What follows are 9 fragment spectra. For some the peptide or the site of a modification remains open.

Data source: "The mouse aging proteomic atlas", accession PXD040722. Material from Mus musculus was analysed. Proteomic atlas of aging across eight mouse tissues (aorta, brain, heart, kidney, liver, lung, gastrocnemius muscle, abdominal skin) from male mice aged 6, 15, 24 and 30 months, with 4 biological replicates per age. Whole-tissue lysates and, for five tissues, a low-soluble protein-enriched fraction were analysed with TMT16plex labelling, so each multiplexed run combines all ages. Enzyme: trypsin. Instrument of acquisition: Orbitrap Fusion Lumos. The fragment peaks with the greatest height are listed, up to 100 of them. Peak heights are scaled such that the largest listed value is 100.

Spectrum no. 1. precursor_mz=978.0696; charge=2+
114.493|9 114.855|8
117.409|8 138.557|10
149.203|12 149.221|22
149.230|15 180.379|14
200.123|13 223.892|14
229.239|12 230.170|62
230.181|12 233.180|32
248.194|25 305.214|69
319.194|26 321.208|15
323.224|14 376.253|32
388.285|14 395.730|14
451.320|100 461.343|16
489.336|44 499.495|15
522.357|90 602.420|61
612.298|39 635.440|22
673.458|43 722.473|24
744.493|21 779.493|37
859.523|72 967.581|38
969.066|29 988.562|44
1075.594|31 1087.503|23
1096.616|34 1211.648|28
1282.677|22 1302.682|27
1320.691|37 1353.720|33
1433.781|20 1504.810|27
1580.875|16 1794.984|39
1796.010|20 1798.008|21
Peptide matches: unidentified

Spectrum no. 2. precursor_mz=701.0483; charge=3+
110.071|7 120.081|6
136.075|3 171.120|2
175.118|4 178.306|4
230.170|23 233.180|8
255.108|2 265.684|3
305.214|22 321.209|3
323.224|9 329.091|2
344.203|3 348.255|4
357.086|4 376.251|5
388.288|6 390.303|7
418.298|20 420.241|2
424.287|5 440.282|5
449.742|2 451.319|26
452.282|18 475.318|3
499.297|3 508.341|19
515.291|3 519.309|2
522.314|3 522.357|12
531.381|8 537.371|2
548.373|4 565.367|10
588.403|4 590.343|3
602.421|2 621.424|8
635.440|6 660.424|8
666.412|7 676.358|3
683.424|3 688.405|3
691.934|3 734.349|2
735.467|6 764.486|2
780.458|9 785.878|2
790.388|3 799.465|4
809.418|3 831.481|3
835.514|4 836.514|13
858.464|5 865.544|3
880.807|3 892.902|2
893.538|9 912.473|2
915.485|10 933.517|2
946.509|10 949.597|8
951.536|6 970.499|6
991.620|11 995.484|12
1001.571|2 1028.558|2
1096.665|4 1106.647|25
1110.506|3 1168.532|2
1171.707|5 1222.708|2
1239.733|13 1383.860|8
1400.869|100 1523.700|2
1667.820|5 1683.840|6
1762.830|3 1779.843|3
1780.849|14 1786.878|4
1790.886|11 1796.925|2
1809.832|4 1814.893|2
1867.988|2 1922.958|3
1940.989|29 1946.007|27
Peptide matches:
1. [+304.2071]-LLEC[+45.9877]ADDRAELAK[+304.2071] | 0.90
Assignments: 451.319 = y1, 1106.647 = y7, 305.214 = intact tag, 418.298 = b1, 995.484 = b6, 522.357 = y2, 991.620 = y6, 531.381 = b2, 660.424 = b3, 390.303 = a1, 1683.840 = y12, 635.440 = y3, 835.514 = y5, 1110.506 = b7, 809.418 = b4, 790.388 = b11++, 785.878 = y11++, 764.486 = y4

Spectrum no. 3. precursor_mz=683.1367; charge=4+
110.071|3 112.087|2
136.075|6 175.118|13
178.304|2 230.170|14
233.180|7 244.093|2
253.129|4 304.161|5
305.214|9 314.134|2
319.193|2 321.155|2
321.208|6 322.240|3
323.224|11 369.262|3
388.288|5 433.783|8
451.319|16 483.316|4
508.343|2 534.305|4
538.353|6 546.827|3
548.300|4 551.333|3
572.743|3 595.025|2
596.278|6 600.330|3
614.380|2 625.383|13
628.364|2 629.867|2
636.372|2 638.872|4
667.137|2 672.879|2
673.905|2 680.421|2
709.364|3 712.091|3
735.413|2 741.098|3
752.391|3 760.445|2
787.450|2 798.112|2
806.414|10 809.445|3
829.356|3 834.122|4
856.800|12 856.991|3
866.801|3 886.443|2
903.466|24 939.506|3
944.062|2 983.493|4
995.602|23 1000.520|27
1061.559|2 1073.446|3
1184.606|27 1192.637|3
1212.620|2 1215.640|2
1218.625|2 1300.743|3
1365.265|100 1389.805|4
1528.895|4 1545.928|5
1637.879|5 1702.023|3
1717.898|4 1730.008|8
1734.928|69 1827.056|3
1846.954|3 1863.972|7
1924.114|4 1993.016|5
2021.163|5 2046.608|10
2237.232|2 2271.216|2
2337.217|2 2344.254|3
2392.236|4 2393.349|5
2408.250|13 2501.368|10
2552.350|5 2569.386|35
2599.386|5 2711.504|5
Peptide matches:
1. [TMTpro]-K[TMTpro]EEPPSLRP[Oxidation]APPPISGGGYR | 0.75
Assignments: 1365.265 = parent++, 1734.928 = y17, 1184.606 = y12, 1000.520 = y10, 903.466 = y9, 995.602 = b3, 175.118 = y1, 806.414 = y8, 305.214 = intact tag, 1730.008 = b10, 433.783 = b2++, 1863.972 = y18, 596.278 = y6, 136.075 = imm. Y, 1637.879 = y16, 2021.163 = b13, 1993.016 = y19, 1545.928 = b8, 1924.114 = b12, 1528.895 = b8-NH3, 638.872 = b6++, 983.493 = y10-NH3, 1717.898 = y17-NH3, 1827.056 = b11, 546.827 = b4++, 369.262 = b1++, 741.098 = b15+++, 856.991 = b10-NH3++, 551.333 = int PPSLR, 1846.954 = y18-NH3, 712.091 = b14+++, 709.364 = y7, 1702.023 = a10, 886.443 = y9-NH3, 112.087 = imm. R-NH3, 321.155 = y2-NH3, 629.867 = b6-H2O++

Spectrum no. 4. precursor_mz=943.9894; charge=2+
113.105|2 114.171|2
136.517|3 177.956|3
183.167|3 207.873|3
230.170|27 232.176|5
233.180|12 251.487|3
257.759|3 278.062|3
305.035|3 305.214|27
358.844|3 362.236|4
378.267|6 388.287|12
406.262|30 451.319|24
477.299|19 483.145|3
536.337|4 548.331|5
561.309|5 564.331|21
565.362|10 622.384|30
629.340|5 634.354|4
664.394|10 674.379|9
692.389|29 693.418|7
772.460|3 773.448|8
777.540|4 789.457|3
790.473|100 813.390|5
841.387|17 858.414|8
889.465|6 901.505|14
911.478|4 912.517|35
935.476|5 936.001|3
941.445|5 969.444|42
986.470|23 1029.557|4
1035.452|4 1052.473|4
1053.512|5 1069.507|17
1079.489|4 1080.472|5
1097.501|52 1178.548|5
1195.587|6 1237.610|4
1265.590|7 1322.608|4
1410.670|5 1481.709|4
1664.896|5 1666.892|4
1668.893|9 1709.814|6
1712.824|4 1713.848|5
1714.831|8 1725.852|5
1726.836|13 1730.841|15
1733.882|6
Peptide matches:
1. [+304.2071]-TASQC[+45.9877]QQPAGNK[+304.2071] | 0.90
Assignments: 790.473 = y5, 1097.501 = b7, 969.444 = b6, 406.262 = b1, 622.384 = y3, 692.389 = b4, 305.214 = intact tag, 451.319 = y1, 564.331 = b3, 477.299 = b2, 1069.507 = a7, 841.387 = b5, 901.505 = y6-NH3, 664.394 = a4, 565.362 = y2, 674.379 = b4-H2O, 773.448 = y5-NH3, 1265.590 = b9, 693.418 = y4, 1195.587 = y8, 378.267 = a1, 1080.472 = b7-NH3, 935.476 = parent-NH3++, 941.445 = a6, 1410.670 = y10, 813.390 = a5, 548.331 = y2-NH3, 1079.489 = b7-H2O, 536.337 = a3, 1029.557 = y7-NH3, 1322.608 = b10, 1481.709 = y11, 278.062 = int QC[+45.9877]

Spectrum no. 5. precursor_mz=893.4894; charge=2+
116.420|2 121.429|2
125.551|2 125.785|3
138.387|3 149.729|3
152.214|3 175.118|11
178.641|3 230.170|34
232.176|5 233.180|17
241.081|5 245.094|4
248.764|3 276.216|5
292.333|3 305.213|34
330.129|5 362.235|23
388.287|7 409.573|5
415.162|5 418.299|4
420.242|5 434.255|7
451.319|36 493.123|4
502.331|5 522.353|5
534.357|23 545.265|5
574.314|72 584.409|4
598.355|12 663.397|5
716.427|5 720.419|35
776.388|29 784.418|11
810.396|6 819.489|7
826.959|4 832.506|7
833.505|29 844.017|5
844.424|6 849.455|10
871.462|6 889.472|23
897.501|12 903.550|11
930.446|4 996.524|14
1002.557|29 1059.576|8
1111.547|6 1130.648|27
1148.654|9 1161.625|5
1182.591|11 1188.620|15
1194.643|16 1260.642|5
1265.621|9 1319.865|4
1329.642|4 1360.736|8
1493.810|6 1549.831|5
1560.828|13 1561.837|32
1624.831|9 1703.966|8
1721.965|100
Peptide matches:
1. [TMTpro]-GPDW[Oxidation]ILGEM[Oxidation]K[TMTpro] | 0.75
Assignments: 574.314 = b3, 451.319 = y1, 720.419 = y4-CH4SO, 305.213 = intact tag, 1002.557 = b6, 776.388 = b4, 833.505 = y5-CH4SO, 534.357 = y2-CH4SO, 362.235 = b1, 889.472 = b5, 1194.643 = y7-H2O, 1188.620 = b8, 897.501 = y5, 598.355 = y2, 784.418 = y4, 1148.654 = y7-CH4SO, 1360.736 = y9-CH4SO, 1059.576 = b7, 871.462 = b5-H2O, 663.397 = y3-CH4SO, 415.162 = int PDW[Oxidation]

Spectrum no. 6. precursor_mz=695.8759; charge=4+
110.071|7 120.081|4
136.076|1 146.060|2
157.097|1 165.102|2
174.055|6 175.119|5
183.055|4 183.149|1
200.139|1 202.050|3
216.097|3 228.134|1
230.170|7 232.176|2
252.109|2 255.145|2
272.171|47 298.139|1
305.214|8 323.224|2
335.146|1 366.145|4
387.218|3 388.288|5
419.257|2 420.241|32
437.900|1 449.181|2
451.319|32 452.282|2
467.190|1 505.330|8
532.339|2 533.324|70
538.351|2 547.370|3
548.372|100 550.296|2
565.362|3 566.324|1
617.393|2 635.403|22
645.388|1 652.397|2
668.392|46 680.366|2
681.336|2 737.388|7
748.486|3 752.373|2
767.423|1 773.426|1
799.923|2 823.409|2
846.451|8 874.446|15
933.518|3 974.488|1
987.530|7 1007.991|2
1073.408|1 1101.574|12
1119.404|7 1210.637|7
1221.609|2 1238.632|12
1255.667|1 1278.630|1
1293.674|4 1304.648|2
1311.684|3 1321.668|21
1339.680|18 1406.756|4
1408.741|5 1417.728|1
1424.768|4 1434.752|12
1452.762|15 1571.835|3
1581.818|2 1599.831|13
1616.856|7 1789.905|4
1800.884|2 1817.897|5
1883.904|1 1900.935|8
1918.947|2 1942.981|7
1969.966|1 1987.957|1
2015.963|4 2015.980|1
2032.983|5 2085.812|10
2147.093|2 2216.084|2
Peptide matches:
1. [TMTpro]-FNGGGHINHTIFW[Dioxidation]TNLSPK[TMTpro] | 0.90
Assignments: 548.372 = y2, 451.319 = y1, 635.403 = y3, 1321.668 = b10-H2O, 1339.680 = b10, 874.446 = b6, 1452.762 = b11, 1599.831 = b12, 1434.752 = b11-H2O, 1238.632 = b9, 1101.574 = b8, 305.214 = intact tag, 1900.935 = b14-H2O, 846.451 = a6, 1210.637 = a9, 110.071 = imm. H, 987.530 = b7, 737.388 = b5, 1817.897 = b13, 2032.983 = b15, 1789.905 = a13, 1424.768 = y9-NH3, 120.081 = imm. F, 366.145 = int FW[Dioxidation], 2015.963 = b15-NH3, 1571.835 = a12, 1311.684 = y8-NH3, 216.097 = int TN, 748.486 = y4, 1800.884 = b13-NH3, 449.181 = int FW[Dioxidation]T-H2O, 452.282 = b1, 2216.084 = b17-NH3, 617.393 = y3-H2O, 1007.991 = b15-H2O++, 1581.818 = b12-H2O, 1918.947 = b14, 252.109 = int NH, 1221.609 = b9-NH3, 680.366 = b4, 467.190 = int FW[Dioxidation]T, 228.134 = int IN, 566.324 = b2, 200.139 = int IN-CO

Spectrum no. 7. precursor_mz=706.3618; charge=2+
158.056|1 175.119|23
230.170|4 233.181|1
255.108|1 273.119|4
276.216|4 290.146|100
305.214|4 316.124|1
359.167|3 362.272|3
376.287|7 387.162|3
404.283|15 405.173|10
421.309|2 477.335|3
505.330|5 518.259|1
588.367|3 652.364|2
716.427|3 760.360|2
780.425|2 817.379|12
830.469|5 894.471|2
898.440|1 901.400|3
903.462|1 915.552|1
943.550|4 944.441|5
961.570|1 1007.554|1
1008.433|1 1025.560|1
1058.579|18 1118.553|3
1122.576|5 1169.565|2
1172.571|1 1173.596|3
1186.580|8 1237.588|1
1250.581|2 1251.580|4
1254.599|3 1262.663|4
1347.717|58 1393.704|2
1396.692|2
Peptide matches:
1. [TMTpro]-VTM[Oxidation]QNLN[Deamidated]DR | 0.99
Assignments: 290.146 = y2, 175.119 = y1, 1058.579 = b7-CH4SO, 404.283 = b1, 405.173 = y3, 376.287 = a1, 944.441 = y8-CH4SO, 830.469 = b5-CH4SO, 505.330 = b2, 1122.576 = b7, 943.550 = b6-CH4SO, 305.214 = intact tag, 273.119 = y2-NH3, 387.162 = y3-H2O, 716.427 = b4-CH4SO, 477.335 = a2, 588.367 = b3-CH4SO, 652.364 = b3, 894.471 = b5, 780.425 = b4, 760.360 = y6, 518.259 = y4, 1008.433 = y8, 1007.554 = b6

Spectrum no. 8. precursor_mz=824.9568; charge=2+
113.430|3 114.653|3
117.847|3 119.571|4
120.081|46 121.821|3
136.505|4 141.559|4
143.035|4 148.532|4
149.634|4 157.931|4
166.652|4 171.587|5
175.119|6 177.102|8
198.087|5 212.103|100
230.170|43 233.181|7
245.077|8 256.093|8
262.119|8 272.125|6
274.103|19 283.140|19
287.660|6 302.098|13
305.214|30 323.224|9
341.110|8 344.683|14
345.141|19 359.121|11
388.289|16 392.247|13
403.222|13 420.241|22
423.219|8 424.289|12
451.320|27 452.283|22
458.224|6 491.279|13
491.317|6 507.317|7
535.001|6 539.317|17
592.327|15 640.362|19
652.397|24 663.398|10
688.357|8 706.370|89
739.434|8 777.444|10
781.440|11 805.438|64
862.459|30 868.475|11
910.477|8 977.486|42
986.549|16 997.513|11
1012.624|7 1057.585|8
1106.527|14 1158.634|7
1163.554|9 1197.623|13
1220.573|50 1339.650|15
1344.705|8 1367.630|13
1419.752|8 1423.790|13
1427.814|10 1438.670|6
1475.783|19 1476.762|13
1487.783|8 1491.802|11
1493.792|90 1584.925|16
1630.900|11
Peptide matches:
1. [TMTpro]-FSTVEESNK[TMTpro] | 0.99
Assignments: 120.081 = imm. F, 305.214 = intact tag, 451.320 = y1, 652.397 = y3, 452.283 = b1, 640.362 = b3, 539.317 = b2, 1197.623 = y8, 424.289 = a1, 781.440 = y4, 997.513 = b6, 868.475 = b5, 910.477 = y5, 739.434 = b4

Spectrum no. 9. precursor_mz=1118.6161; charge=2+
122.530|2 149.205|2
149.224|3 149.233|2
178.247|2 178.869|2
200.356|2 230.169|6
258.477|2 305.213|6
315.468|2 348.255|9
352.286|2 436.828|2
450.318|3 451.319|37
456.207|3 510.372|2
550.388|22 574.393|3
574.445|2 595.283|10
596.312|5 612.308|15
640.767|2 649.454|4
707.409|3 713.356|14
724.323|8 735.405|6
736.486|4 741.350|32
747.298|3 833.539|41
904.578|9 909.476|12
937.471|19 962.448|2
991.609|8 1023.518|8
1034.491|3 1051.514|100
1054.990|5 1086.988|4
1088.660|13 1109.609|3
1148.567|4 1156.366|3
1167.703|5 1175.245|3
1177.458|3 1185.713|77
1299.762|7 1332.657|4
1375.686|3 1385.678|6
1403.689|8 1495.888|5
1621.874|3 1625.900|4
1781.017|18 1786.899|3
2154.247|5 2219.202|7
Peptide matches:
1. [+304.2071]-C[+47.9847]REPVNPPSAPSVVK[+304.2071] | 0.40
Assignments: 1051.514 = b6, 1185.713 = y9, 833.539 = y5, 451.319 = y1, 741.350 = b3, 550.388 = y2, 937.471 = b5, 1781.017 = y14, 612.308 = b2, 713.356 = a3, 1088.660 = y8, 909.476 = a5, 595.283 = b2-NH3, 904.578 = y6, 991.609 = y7, 1023.518 = a6, 1403.689 = b10, 724.323 = b3-NH3, 1299.762 = y10, 305.213 = intact tag, 1385.678 = b10-H2O, 1167.703 = y9-H2O, 1495.888 = y12, 649.454 = y3, 1332.657 = b9, 736.486 = y4, 1148.567 = b7, 1034.491 = b6-NH3, 1375.686 = a10, 1109.609 = parent-H2O++, 456.207 = b1